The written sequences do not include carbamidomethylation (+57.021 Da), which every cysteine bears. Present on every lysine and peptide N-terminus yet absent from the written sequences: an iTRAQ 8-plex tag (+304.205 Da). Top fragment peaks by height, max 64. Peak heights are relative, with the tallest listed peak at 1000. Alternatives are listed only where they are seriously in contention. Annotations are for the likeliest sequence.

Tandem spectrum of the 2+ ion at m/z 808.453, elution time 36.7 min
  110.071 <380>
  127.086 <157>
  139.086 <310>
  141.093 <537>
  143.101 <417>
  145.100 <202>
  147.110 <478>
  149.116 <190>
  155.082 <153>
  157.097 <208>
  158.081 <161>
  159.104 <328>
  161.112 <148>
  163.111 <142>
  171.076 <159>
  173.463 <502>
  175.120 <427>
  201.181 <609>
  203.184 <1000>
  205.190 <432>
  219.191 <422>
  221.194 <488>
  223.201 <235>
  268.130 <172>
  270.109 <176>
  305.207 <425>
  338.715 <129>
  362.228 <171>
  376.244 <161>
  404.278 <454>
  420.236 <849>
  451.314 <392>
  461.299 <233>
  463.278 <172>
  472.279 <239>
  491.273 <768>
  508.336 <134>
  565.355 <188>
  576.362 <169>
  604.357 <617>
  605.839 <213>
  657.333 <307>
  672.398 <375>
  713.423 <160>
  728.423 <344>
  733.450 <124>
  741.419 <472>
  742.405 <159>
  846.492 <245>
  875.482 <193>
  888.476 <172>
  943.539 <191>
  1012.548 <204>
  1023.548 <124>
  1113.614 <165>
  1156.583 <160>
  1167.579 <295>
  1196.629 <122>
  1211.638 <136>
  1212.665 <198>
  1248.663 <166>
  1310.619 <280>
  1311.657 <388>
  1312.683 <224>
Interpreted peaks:
imm(H) 110.071
b1 420.236
y1 451.314
a2 463.278
b2 491.273
y2 565.355
a3 576.362
b3 604.357
a4 713.423
y3 728.423
b4 741.419
y4 875.482
b5 888.476
y5 1012.548
Call: DAIHFYNK
Probability correct: 99%
Modified residues: only the fixed ones
Chemical formula: C61[13C]14H114N18[15N]2O19
Calculated mass: 1614.8980 Da
Share of listed intensity explained: 27%
Cleavages seen: 7 of 7
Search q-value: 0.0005
From protein: Stress-induced-phosphoprotein 1 (STIP1, A0A0B8RZ32)
Location: 318-325
Measured neutral mass: 1614.891 Da

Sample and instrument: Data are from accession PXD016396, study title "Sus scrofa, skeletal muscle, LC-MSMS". Material from Sus scrofa domesticus was analysed. Sample details: run type: fraction series; strain: Duroc x Landrace x Large White crossbred; material: longissimus dorsi skeletal muscle; multiplexed diets: control (1.31% lysine), lysine deficiency (0.83% lysine), lysine rescue, pooled reference; fraction: 14. Peptides were generated by digestion with trypsin. Fragmentation was carried out by HCD, with Orbitrap Fusion as the instrument.